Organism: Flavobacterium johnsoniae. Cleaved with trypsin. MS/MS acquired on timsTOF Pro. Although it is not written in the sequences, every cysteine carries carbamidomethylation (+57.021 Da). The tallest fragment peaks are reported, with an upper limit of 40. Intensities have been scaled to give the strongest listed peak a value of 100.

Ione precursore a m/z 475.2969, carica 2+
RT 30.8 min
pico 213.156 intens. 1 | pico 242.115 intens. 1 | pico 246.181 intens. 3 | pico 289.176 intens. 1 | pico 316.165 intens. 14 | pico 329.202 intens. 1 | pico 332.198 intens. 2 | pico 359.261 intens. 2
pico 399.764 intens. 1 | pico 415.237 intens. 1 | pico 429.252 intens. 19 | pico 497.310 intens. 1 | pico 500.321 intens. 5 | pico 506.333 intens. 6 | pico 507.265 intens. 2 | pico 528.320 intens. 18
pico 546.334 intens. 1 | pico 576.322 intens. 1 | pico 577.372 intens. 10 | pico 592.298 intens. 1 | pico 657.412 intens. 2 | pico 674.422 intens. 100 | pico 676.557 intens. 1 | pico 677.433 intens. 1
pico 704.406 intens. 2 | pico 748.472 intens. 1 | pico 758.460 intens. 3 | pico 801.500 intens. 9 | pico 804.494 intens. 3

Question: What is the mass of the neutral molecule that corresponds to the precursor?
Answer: Applying (m/z − 1.00728) × 2 yields 948.579 Da.

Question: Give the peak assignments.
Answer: [(246.181, "y2 +VK"), (359.261, "y3 +L"), (506.333, "y4 +F"), (577.372, "y5 +A"), (674.422, "y6 +P"), (704.406, "b6"), (329.202, "y6-NH3++"), (316.165, "internal-PAF"), (332.198, "internal-AFL"), (429.252, "internal-PAFL"), (528.320, "internal-PAFLV")]

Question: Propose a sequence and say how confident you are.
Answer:
  FKPAFLVK [0.99]